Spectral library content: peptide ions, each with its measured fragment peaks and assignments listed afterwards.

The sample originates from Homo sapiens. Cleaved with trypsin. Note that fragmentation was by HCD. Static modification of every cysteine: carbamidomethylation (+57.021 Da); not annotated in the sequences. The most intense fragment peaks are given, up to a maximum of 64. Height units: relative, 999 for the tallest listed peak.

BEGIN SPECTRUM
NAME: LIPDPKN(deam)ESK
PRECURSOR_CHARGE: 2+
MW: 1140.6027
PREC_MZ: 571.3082
# mass  abundance  Annotation
129.10  538  y1-H2O+
130.09  45  y1-NH3+
136.08  25
147.11  76  y1+
169.13  40
175.12  24
185.09  156  int PD-CO
195.11  24
199.18  532  a2+
200.14  35
213.09  313  int PD
216.13  47  y2-H2O+
226.15  101  int PK
227.17  65  b2+
234.14  96  y2+
254.16  24
255.14  133
307.14  95
313.15  24
328.11  83
341.18  61  int DPK
345.18  36  y3-H2O+
352.18  273  y6++
363.19  41  y3+
378.18  26
409.70  32  y7++
415.14  32
435.20  64
442.23  29
446.22  43  b8-NH3++
449.22  26  y8-H2O++
458.22  315  y8++
470.22  88  int PKN(deam)E
478.21  98  y4+
522.28  37
525.23  33
535.25  34
539.24  26
553.26  29  int PDPKN(deam)
554.29  25
557.26  62  int PKN(deam)ES
586.27  45
587.27  33
598.26  105
606.31  44  y5+
608.29  40
625.32  90
640.29  32
653.32  63
670.35  56
682.30  54  int PDPKN(deam)E
685.35  95  y6-H2O+
689.32  52
703.36  999  y6+
717.31  58
734.34  38
781.41  49
794.39  85
818.39  120  y7+
845.40  29
891.44  79  b8-NH3+
892.43  52
897.42  43  y8-H2O+
915.44  330  y8+
END SPECTRUM
Estimated probability: 0.99

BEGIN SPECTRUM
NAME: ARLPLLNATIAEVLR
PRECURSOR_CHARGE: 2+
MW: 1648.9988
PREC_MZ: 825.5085
# mass  abundance  Annotation
110.07  147
120.08  207
129.10  144
136.08  117
147.11  82
158.09  120  y1-NH3+
159.09  286
175.12  999  y1+
183.15  181  int LP-CO
185.17  125
199.11  81
201.09  82  int AE
211.12  917  b2-NH3+
211.14  198  int LP
228.15  559  b2+
256.13  78
271.18  255  y2-NH3+
288.20  89  y2+
313.24  173  a3+
324.20  204  b3-NH3+
324.23  115  int LPL
333.19  76
339.17  83
341.23  294  b3+
357.18  115
387.27  403  y3+
421.26  105  b4-NH3+
466.79  129  b9-H2O++
475.79  131  b9++
523.29  79
523.33  215  b10-H2O++
534.34  93  b5-NH3+
541.30  84
567.85  94  b11++
587.35  102  y5+
655.40  198  y12++
664.45  93  b6+
700.44  98  y6+
778.50  82  b7+
801.49  187  y7+
803.50  204
816.51  156  prec-H2O++
817.00  246  prec-NH3++
849.54  78  b8+
872.53  202  y8+
886.48  168
932.57  100  b9-H2O+
950.58  176  b9+
986.57  461  y9+
999.56  320
1063.67  122  b10+
1099.65  352  y10+
1112.65  251
1134.70  117  b11+
1183.69  300
1212.74  140  y11+
1235.75  116  a12+
1263.75  438  b12+
1296.77  119
1309.79  827  y12+
1362.82  147  b13+
1422.88  318  y13+
1447.91  175  a14+
1475.90  167  b14+
END SPECTRUM
Estimated probability: 0.99

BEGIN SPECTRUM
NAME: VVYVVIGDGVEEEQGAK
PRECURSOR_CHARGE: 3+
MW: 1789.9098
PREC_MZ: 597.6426
# mass  abundance  Annotation
129.10  180  y1-H2O+
130.09  90  y1-NH3+
136.08  248  immonium Y
147.11  118  y1+
171.13  26
171.15  604  a2+
173.06  58  int GD
185.16  122  int VI-CO
195.08  27
199.14  386  b2+
213.09  29
213.16  59  int VI
218.15  72  y2+
226.12  54
230.08  73  int GDG
235.14  319  int VY-CO
240.10  67
241.08  138  int EE-H2O
259.09  27  int EE
263.14  373  int VY
265.13  55
275.17  334  y3+
283.14  226
286.14  78  int IGD
298.21  71
301.15  29
317.19  153
360.15  26
362.21  641  b3+
385.22  80  y4-H2O+
386.20  161  y4-NH3+
396.22  89
403.23  153  y4+
411.29  29
414.24  29
416.25  72
433.28  128  a4+
447.30  27
461.27  465  b4+
475.29  64  int YVVI
495.29  65
497.24  26
514.26  100  y5-H2O+
532.27  204  y5+
532.34  36
555.20  51
560.34  261  b5+
574.36  126
643.30  90  y6-H2O+
661.31  425  y6+
673.43  28  b6+
690.35  51
757.42  30
772.34  308  y7-H2O+
789.42  31
790.36  999  y7+
803.42  54
889.43  49  y8+
902.50  27  b9+
929.35  54
946.44  69  y9+
1100.49  31  y11-H2O+
1118.50  224  y11+
1231.58  27  y12+
END SPECTRUM
Estimated probability: 0.99